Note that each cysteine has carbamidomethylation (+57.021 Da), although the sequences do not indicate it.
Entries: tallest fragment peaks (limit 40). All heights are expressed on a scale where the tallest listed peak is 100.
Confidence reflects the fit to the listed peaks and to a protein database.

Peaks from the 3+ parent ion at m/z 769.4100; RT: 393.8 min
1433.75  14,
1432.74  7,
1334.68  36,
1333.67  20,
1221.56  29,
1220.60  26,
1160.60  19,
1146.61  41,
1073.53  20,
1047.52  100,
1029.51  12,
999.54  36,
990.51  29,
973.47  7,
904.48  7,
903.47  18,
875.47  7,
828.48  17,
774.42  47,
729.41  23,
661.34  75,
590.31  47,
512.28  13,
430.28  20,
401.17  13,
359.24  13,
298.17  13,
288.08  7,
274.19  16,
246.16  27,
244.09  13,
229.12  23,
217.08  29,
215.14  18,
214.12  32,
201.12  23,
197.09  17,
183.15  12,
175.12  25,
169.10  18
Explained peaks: y1 (175.12) | y2 (246.16) | y3 (359.24) | y4 (430.28) | y5 (590.31) | y6 (661.34) | y7 (774.42) | y8 (903.47) | y9 (990.51) | y10 (1047.52) | y11 (1160.60) | b7 (729.41) | b8 (828.48) | b11 (999.54) | b12 (1146.61) | y9-NH3 (973.47) | y10-H2O (1029.51) | internal VT (201.12) | internal TI (215.14) | internal ES (217.08)
Leading candidate: KAESVTIVGGGFLGSELACALAR
Assignment confidence: 99%
Mods: only the fixed ones; Elemental formula: C100H168N28O32S; Intensity explained: 64%; Backbone bonds with an ion: 14 of 22; Protein: Uncharacterized protein (TRIADDRAFT_33763, B3SD55); Neutral mass: 2305.208 Da
Probably co-isolated: VNEEDDGLVLFTDLTMHEVK, 3+, precursor 768.71. Ions: b2 (214.12) | y4 (512.28) | y9 (1073.53) | y10 (1220.60) | y11 (1333.67) | y12 (1432.74)

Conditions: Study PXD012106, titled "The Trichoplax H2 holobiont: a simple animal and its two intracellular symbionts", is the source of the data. Sample source (organism): Trichoplax sp. H2. Recorded for this sample: material: whole animals. The proteins were cleaved with trypsin. The fragmentation method was HCD, and the measurements were made on Q Exactive.